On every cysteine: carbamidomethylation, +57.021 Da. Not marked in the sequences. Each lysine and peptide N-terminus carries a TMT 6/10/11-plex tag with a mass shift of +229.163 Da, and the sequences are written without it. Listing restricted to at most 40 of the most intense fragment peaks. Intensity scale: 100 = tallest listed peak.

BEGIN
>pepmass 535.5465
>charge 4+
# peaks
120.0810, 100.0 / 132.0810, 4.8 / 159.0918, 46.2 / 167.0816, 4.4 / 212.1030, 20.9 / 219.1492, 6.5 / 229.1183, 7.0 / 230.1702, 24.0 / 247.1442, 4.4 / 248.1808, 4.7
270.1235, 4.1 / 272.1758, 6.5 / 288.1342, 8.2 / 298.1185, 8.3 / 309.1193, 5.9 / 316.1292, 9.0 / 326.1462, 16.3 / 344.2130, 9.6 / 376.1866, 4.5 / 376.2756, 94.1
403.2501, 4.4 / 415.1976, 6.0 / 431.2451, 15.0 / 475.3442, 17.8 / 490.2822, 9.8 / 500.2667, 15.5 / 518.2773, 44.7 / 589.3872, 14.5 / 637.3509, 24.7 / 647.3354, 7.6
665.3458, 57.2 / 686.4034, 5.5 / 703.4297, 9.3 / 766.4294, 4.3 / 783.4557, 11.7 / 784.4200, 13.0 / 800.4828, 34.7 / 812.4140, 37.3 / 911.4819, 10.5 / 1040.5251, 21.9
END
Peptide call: NSSFFVEWIPNNVK
Chance of being right: 99%
PTMs: only the fixed ones
Monoisotopic mass: 2138.1566 Da
Precursor error: +0.1 ppm
Bonds covered: 12 of 13
Precursor neutral mass: 2138.157 Da
Residues whose order the peaks leave open: W8-I9
Identified fragments: 376.2756 = y1, 475.3442 = y2, 589.3872 = y3, 703.4297 = y4, 800.4828 = y5, 344.2130 = b1, 431.2451 = b2, 518.2773 = b3, 665.3458 = b4, 812.4140 = b5, 911.4819 = b6, 1040.5251 = b7, 686.4034 = y4-NH3, 783.4557 = y5-NH3, 500.2667 = b3-H2O, 647.3354 = b4-H2O, 403.2501 = a2, 490.2822 = a3, 637.3509 = a4, 784.4200 = a5, 212.1030 = internal-PN, 219.1492 = internal-FV-CO, 229.1183 = internal-VE, 247.1442 = internal-FV, 288.1342 = internal-EW-CO, 298.1185 = internal-EW-H2O, 316.1292 = internal-EW, 326.1462 = internal-PNN, 376.1866 = internal-FVE, 415.1976 = internal-VEW, 120.0810 = F immonium, 159.0918 = W immonium, 230.1702 = whole tag

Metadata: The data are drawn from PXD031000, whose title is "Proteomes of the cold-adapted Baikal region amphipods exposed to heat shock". The sample: organism: Eulimnogammarus verrucosus; material: whole body; mixed conditions: heat shock (24.6 °C, 24 h), control 6 °C before and after exposition, pooled reference. Protein digestion was performed with trypsin. Instrument: Q Exactive. These are deconvoluted peaks, so an ion of higher charge, the precursor included, can appear at its 1+ m/z.